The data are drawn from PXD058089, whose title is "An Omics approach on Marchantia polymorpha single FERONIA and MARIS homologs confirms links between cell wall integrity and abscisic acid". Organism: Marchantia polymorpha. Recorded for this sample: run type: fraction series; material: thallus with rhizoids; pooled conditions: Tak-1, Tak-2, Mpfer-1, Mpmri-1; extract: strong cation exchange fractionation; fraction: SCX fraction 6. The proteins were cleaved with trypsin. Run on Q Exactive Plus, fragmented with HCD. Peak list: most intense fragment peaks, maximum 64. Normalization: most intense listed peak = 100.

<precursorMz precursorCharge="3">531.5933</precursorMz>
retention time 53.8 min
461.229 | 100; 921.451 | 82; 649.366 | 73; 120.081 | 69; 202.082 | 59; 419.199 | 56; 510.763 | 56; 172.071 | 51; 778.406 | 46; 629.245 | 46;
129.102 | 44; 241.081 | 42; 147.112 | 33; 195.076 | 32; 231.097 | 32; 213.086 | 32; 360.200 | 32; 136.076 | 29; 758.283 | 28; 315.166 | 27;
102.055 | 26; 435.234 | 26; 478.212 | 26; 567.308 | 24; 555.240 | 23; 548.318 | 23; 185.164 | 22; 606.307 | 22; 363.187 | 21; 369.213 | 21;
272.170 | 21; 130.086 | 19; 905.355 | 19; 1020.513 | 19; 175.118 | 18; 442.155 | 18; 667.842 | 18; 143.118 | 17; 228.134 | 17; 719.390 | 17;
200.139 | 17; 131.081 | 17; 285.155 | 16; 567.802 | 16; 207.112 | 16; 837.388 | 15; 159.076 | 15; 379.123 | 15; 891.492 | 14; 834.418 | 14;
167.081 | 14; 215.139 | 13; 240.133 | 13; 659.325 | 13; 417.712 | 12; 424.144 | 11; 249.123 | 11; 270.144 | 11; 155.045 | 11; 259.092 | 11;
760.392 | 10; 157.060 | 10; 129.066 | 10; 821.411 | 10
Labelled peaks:
* 147.112 = y1 +K
* 363.187 = y3 +SE
* 478.212 = y4 +D
* 606.307 = y5 +K
* 719.390 = y6 +L
* 360.200 = y6(2+)
* 834.418 = y7 +D
* 417.712 = y7(2+)
* 921.451 = y8 +S
* 461.229 = y8(2+)
* 1020.513 = y9 +V
* 510.763 = y9(2+)
* 567.308 = y10(2+) +L
* 667.842 = y12(2+) +SN
* 259.092 = b2 +EE
* 129.102 = y1-H2O
* 130.086 = y1-NH3
* 241.081 = b2-H2O
* 442.155 = b4-H2O
* 555.240 = b5-H2O
* 102.055 = a1
* 231.097 = a2
* 315.166 = internal-SNL
Proposed sequence: EESNLVSDLKDSEK, 99%
Elemental formula: C65H109N17O29
Calculated monoisotopic mass: 1591.7577 Da
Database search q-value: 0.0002
Observed mass: 1591.758 Da
Stretches of unproven order: S3-N4, S12-E13
Probable co-eluting peptide: GNLETIYPR/2 at m/z 531.78, with b2 172.071, y1 175.118, y2 272.170, b3 285.155, y3 435.234, y4 548.318, y5 649.366, y6 778.406, y7 891.492